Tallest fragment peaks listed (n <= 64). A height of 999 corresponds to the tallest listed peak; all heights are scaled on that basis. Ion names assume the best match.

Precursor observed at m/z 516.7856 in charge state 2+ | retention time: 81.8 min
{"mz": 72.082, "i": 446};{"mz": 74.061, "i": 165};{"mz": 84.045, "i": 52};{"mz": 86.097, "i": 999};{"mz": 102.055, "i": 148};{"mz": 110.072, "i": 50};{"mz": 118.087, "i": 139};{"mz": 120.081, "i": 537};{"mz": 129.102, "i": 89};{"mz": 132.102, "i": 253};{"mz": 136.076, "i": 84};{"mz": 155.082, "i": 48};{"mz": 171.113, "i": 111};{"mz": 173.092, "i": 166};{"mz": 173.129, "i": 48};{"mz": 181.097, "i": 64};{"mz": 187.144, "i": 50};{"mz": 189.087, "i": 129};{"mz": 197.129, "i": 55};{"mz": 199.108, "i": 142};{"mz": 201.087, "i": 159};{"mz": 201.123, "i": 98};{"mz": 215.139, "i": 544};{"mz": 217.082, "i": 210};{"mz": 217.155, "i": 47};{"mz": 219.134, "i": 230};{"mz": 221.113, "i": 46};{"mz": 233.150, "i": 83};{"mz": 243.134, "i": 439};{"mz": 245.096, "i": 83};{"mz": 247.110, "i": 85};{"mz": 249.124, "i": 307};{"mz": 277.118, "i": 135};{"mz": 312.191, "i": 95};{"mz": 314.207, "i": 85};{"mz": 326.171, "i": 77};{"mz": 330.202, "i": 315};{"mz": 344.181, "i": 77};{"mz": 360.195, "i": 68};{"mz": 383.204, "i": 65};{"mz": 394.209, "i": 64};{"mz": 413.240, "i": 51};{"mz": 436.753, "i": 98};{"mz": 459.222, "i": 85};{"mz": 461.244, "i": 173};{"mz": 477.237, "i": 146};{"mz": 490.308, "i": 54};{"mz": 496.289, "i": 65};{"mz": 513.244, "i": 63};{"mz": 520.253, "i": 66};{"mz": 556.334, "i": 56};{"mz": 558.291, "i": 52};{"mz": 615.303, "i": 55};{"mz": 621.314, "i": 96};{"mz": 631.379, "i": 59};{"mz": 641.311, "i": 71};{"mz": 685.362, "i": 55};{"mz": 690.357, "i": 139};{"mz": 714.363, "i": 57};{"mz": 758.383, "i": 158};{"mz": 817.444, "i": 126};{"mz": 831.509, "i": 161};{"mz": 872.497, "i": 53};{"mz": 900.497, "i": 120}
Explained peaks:
| m/z | ion |
|---|---|
| 72.082 | imm. V |
| 74.061 | imm. T |
| 84.045 | imm. E-H2O |
| 86.097 | imm. L/I |
| 102.055 | imm. E |
| 132.102 | y1 |
| 171.113 | int PT-CO |
| 181.097 | int PT-H2O |
| 199.108 | int PT |
| 215.139 | a2 |
| 233.150 | y2 |
| 243.134 | b2 |
| 245.096 | int M[Oxidation]P |
| 247.110 | int VM[Oxidation] |
| 312.191 | y3-H2O |
| 314.207 | int TLV |
| 326.171 | b3-H2O |
| 330.202 | y3 |
| 344.181 | b3 |
| 360.195 | int LVM[Oxidation] |
| 413.240 | y4-CH4SO |
| 459.222 | y4-H2O |
| 461.244 | int TLVM[Oxidation] |
| 477.237 | y4 |
| 556.334 | b5 |
| 558.291 | y5-H2O |
| 685.362 | b6-H2O |
Rank 1: LETLVM[Oxidation]PTL (near certain, 99%)
Monoisotopic mass: 1031.5573 Da
Backbone bonds with an ion: 6 of 8
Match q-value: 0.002
Source protein: Serine/threonine-protein phosphatase 2A 65 kDa regulatory subunit A beta isoform (PPP2R1B, P30154)
Organism: Homo sapiens
Precursor neutral mass: 1031.557 Da

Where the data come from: Organism: Homo sapiens. Sample details: strain: HMy2.C1R transfected with HLA-B*40:02; material: B lymphoblastoid cells; extract: HLA class I-bound peptides (W6/32 immunoaffinity, acid elution). Digestion: none; peptides measured without protease treatment. Precursors were fragmented using HCD; instrument: Q Exactive.